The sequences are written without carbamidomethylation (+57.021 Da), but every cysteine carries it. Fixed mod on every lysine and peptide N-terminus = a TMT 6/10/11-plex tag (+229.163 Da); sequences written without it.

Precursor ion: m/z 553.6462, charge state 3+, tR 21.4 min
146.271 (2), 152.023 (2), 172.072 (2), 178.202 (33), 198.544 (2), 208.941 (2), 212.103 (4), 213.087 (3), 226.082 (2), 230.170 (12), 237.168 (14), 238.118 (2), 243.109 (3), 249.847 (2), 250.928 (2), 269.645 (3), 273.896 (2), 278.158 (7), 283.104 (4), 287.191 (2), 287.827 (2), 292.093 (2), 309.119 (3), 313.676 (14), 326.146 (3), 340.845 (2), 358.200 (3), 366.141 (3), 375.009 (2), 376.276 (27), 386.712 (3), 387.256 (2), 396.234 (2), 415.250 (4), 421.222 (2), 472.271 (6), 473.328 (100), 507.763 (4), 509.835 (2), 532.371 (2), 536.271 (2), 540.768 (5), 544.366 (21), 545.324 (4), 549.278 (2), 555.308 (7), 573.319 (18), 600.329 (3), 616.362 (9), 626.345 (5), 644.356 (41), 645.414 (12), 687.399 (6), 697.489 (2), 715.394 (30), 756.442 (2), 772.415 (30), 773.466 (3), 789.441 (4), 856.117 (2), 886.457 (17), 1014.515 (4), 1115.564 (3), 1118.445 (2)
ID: GQGTAAGNQTAPK 99%
Elemental formula: C64[13C]8H121N19[15N]2O23 | Calculated monoisotopic mass: 1657.9153 Da | Bonds covered: 12 of 12 | Protein: FK506-binding protein 15 (Fkbp15, Q6P9Q6) | Organism: Mus musculus | Observed mass: 1657.917 Da
Fragment ions: internal GN at 172.072; cleaved tag at 230.170; y2^2 at 237.168; internal NQ at 243.109; b1 at 287.191; y1 at 376.276; a2 at 387.256; b2 at 415.250; b3 at 472.271; y2 at 473.328; y3 at 544.366; a4 at 545.324; b4-H2O at 555.308; b4 at 573.319; a5 at 616.362; b5-H2O at 626.345; b5 at 644.356; y4 at 645.414; a6 at 687.399; b6 at 715.394; y5-NH3 at 756.442; b7 at 772.415; y5 at 773.466; b8 at 886.457; b9 at 1014.515; b10 at 1115.564

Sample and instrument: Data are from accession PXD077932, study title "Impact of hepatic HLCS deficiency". The sample is from Mus musculus. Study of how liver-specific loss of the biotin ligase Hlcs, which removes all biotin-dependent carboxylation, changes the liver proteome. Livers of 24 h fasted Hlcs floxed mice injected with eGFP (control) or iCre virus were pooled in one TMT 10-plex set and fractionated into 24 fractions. Recorded for this sample: run type: fraction series; material: liver; genotype: Hlcs floxed; time: 24 h fasted; tmt mix: eGFP-injected control and iCre-injected Hlcs liver knockout; fraction: 15. Cleaved with trypsin. Acquisition: HCD on Orbitrap Fusion Lumos.